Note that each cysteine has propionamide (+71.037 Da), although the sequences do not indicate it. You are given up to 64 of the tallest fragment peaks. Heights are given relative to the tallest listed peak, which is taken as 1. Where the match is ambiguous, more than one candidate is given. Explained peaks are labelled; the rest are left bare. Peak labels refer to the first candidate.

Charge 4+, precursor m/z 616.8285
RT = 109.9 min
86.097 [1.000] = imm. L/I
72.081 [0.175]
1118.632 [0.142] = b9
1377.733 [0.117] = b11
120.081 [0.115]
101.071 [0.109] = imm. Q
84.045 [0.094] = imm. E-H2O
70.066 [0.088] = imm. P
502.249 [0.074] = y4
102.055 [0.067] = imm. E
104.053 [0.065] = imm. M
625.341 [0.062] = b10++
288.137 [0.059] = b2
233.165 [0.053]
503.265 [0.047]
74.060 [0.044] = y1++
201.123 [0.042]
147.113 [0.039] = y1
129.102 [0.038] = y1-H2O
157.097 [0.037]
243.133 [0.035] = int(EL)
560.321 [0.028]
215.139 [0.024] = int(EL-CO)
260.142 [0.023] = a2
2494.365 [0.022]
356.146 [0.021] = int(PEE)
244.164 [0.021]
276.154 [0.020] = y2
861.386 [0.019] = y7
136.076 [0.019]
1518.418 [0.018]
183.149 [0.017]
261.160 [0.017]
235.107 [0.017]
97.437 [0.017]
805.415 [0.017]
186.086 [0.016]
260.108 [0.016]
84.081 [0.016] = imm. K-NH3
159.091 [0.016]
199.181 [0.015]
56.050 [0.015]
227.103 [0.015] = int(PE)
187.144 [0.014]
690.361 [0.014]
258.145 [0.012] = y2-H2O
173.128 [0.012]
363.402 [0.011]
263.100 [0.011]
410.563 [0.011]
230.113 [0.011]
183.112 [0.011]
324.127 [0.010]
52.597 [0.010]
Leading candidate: ICKPLHELIMQLLEETPEEK, probability 0.90
Modifications: only the fixed ones; Elemental formula: C109H182N26O34S2; Calculated monoisotopic mass: 2463.2753 Da; Error: +3.9 ppm; Matched intensity: 72%; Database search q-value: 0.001; Observed mass: 2463.285 Da; Residues whose order the peaks leave open: I1-C2, K3-I9, E14-T16, P17-E18

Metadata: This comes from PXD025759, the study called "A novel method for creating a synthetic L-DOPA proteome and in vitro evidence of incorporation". The sample was taken from Homo sapiens. Sample conditions: strain: SH-SY5Y; material: cell lysate tryptic digest (pooled, untreated cells); treatment: none (unconverted control digest); dose: none. Peptides were generated by digestion with trypsin. For these measurements the instrument was Q Exactive.